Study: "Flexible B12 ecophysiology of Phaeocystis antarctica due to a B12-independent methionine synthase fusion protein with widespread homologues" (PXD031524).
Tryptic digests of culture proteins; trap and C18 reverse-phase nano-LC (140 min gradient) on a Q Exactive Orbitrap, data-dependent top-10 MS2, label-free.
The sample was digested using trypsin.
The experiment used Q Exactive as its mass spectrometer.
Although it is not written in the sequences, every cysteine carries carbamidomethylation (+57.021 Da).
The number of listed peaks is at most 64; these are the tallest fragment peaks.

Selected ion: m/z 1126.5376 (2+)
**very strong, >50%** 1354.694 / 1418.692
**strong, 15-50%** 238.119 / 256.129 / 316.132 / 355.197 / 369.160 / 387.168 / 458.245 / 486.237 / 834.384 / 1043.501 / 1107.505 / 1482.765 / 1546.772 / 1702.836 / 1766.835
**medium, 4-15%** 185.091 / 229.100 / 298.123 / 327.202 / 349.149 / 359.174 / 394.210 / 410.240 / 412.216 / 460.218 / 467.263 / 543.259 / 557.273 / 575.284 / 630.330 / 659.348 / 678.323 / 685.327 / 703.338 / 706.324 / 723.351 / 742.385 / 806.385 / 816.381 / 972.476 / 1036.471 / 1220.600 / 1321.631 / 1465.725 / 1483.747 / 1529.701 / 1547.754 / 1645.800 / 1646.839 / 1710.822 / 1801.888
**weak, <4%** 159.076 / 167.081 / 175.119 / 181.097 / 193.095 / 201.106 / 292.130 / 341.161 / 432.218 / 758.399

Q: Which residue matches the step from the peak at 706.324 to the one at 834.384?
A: The spacing comes out at 128.060. That corresponds to glutamine (Q), residue mass 128.059.

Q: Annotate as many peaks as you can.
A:
- y1 +R, 175.119
- y3 +QE, 432.218
- y6 +GGL, 659.348
- y7 +M[Oxidation], 806.385
- y9 +TE, 1036.471
- y10 +A, 1107.505
- y11 +L, 1220.600
- y12 +T, 1321.631
- y13 +P, 1418.692
- y14 +Q, 1546.772
- y16 +GY, 1766.835
- b2 +MP, 229.100
- b3 +S, 316.132
- b4 +A, 387.168
- b5 +V, 486.237
- b6 +G, 543.259
- b7 +Y, 706.324
- b8 +Q, 834.384
- y7-CH4SO, 742.385
- y9-CH4SO, 972.476
- y13-CH4SO, 1354.694
- y14-NH3, 1529.701
- y16-CH4SO, 1702.836
- b3-H2O, 298.123
- b4-H2O, 369.160
- b8-H2O, 816.381
- a2, 201.106
- a4, 359.174
- a5, 458.245
- a7, 678.323
- internal SA, 159.076
- internal PS-H2O, 167.081
- internal PS, 185.091
- internal PSA-H2O, 238.119
- internal PSA, 256.129
- internal YQ, 292.130
- internal GYQ, 349.149
- internal PSAV, 355.197
- internal PSAVG, 412.216
- internal PSAVGY, 575.284

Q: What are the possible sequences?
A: {"MPSAVGYQPTLATEM[Oxidation]GGLQER": "99%"}